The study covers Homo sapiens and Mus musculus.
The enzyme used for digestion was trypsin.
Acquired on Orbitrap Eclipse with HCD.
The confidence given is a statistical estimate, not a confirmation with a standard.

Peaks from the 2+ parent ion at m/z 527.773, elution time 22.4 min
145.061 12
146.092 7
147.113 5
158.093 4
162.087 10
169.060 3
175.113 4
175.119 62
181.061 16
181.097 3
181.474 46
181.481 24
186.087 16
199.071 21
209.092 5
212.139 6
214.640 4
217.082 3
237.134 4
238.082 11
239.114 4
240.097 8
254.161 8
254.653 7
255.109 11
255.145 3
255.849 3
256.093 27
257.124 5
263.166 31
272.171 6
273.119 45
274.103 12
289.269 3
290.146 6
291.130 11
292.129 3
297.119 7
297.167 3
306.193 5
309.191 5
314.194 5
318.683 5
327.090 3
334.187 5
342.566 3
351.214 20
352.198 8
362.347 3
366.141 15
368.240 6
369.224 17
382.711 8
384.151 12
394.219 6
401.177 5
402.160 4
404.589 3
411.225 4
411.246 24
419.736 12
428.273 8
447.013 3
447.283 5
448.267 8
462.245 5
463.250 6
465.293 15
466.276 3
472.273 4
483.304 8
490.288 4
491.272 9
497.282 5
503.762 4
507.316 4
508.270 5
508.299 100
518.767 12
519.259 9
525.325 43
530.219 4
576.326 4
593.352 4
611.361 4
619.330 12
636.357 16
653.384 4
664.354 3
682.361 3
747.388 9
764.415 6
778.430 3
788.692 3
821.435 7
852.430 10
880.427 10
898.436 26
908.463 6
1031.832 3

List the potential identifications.
(ac)-SSGQQPPRR
Posterior probability: 99%

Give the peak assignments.
145.061	int(SG)
158.093	y1-NH3
175.119	y1
186.087	int(GQ)
199.071	b2-H2O
217.082	b2
254.161	int(PR)
254.653	y4-NH3 2+
255.109	int(SGQ-H2O)
256.093	b3-H2O
257.124	int(QQ)
263.166	y4 2+
273.119	int(SGQ)
274.103	b3
314.194	y2-NH3
318.683	y5-NH3 2+
351.214	int(PPR)
382.711	y6-NH3 2+
384.151	b4-H2O
401.177	int(SGQQ)
402.160	b4
411.225	y7-NH3 2+
411.246	y3-NH3
419.736	y7 2+
428.273	y3
463.250	y8 2+
507.316	y4-H2O
508.299	y4-NH3
518.767	prec-H2O 2+
519.259	prec-NH3 2+
525.325	y4
530.219	b5
636.357	y5-NH3
653.384	y5
764.415	y6-NH3
821.435	y7-NH3
852.430	a8
880.427	b8
908.463	y8-NH3

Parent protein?
Actin nucleation-promoting factor WASL (Wasl, Q91YD9, Mus musculus), residues 2 to 10.

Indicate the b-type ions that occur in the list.
b2, b3, b4, b5 and b8.

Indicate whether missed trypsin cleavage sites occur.
1 found, after R8.

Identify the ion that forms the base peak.
Ion y4-NH3 is the peak at m/z 508.299: the last 4 residues (PPRR), charge 1+ after loss of ammonia.